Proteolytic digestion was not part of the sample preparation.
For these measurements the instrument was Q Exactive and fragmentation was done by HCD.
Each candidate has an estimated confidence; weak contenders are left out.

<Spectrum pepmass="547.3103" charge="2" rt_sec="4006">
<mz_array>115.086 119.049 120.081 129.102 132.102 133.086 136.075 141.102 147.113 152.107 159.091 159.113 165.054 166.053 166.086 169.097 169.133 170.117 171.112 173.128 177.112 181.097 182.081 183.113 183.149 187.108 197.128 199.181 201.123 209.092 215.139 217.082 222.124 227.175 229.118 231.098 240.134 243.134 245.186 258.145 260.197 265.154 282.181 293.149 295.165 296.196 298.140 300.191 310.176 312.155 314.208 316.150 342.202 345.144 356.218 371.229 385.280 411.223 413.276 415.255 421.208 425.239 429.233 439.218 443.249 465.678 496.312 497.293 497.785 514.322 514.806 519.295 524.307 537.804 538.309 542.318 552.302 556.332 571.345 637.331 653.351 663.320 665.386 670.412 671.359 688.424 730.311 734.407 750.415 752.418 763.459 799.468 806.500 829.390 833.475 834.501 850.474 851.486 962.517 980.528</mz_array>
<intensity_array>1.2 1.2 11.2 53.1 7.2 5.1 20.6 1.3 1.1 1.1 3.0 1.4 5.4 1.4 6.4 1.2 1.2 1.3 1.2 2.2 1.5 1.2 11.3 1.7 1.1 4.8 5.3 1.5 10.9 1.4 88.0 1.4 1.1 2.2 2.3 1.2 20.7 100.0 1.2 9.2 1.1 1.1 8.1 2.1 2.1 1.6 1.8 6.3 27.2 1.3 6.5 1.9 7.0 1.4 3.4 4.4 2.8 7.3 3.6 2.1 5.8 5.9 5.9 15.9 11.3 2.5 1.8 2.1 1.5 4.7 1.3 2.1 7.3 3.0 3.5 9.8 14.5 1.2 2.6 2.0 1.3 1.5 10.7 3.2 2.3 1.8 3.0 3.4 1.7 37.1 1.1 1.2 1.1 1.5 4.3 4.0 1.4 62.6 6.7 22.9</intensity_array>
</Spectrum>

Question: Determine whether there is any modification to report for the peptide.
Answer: No, there is none to report.

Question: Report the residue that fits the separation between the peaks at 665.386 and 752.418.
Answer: The residue matching the gap of 87.032 is serine (S), residue mass 87.032.

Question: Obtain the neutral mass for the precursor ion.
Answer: Taking the proton mass 1.00728 off the m/z and then multiplying by 2 gives 1092.606 Da.

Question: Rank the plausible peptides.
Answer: LEVSLLEKY (prob. 99%)

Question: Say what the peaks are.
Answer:
- imm. Y, 136.08
- internal-VS-CO, 159.11
- internal-VS-H2O, 169.10
- internal-SL-CO, 173.13
- y1+, 182.08
- internal-SL-H2O, 183.11
- internal-VS, 187.11
- internal-LL-CO, 199.18
- internal-SL, 201.12
- a2+, 215.14
- internal-LL, 227.18
- internal-EV, 229.12
- internal-EK-H2O, 240.13
- b2+, 243.13
- internal-EK, 258.15
- internal-VSL-H2O, 282.18
- y2-NH3+, 293.15
- internal-EVS-H2O, 298.14
- internal-VSL, 300.19
- y2+, 310.18
- a3+, 314.21
- internal-EVS, 316.15
- b3+, 342.20
- internal-LLE, 356.22
- internal-LEK, 371.23
- b4-H2O+, 411.22
- internal-VSLL, 413.28
- y3-H2O+, 421.21
- b4+, 429.23
- y3+, 439.22
- internal-SLLE, 443.25
- a5+, 514.32
- b5-H2O+, 524.31
- p-H2O++, 538.31
- b5+, 542.32
- y4+, 552.30
- y5+, 665.39
- y6-H2O+, 734.41
- y6+, 752.42
- y7-H2O+, 833.48
- y7+, 851.49
- y8-H2O+, 962.52
- y8+, 980.53

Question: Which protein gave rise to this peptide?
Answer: Proteasome assembly chaperone 1 (PSMG1, O95456), residues 58 to 66.

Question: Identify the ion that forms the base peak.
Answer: m/z 243.134 = b2+; the first 2 residues (LE), charge 1+.

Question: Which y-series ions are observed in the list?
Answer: y1, y2, y3, y4, y5, y6, y7 and y8.